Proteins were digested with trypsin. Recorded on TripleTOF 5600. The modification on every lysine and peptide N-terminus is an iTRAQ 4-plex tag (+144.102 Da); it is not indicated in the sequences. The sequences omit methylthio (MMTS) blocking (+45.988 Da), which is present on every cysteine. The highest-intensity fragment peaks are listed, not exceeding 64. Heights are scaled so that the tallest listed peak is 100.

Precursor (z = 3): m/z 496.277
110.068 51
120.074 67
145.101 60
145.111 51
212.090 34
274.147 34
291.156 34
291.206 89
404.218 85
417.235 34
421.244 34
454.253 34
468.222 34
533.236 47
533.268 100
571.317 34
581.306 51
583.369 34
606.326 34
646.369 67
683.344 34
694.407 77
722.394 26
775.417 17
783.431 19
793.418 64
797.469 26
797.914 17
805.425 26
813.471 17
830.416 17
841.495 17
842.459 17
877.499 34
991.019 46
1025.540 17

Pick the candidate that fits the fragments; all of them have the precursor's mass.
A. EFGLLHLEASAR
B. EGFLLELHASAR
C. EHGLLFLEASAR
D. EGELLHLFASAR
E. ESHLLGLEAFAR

Option C: EHGLLFLEASAR. Per candidate, the matched b and y ions number 4 for A, 2 for B, 7 for C, 2 for D and 1 for E.

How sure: very high
Assignments: 404.22 y(4) | 533.27 y(5) | 793.42 y(7) | 274.15 b(1) | 581.31 b(4) | 694.41 b(5) | 421.24 b(6)++ | 775.42 y(7)-H2O